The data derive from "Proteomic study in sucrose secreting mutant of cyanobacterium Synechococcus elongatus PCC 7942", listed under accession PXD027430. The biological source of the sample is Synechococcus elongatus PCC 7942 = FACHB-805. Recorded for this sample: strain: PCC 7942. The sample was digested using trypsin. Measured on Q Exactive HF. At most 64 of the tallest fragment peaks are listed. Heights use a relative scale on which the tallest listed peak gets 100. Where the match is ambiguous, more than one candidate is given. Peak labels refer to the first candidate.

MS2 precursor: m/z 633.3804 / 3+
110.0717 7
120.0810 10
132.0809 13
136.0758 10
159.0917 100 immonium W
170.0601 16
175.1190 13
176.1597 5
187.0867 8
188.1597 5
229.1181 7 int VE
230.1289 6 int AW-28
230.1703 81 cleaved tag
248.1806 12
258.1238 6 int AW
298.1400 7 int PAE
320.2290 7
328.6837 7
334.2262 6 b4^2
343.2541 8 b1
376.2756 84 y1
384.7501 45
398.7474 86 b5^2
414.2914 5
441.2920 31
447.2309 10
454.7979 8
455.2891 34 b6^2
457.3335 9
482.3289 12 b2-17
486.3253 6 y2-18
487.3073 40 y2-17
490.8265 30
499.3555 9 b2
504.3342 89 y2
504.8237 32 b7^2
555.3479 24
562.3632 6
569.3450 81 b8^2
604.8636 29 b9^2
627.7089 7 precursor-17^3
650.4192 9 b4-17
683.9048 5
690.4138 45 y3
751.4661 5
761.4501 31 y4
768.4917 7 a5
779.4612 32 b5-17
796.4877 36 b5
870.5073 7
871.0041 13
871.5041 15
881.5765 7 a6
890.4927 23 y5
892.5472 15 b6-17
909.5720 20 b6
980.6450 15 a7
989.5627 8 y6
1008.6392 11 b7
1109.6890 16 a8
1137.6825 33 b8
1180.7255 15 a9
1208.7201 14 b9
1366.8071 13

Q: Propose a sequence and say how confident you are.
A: [TMT6plex]-IRPAEIVEAWQK[TMT6plex] [0.99]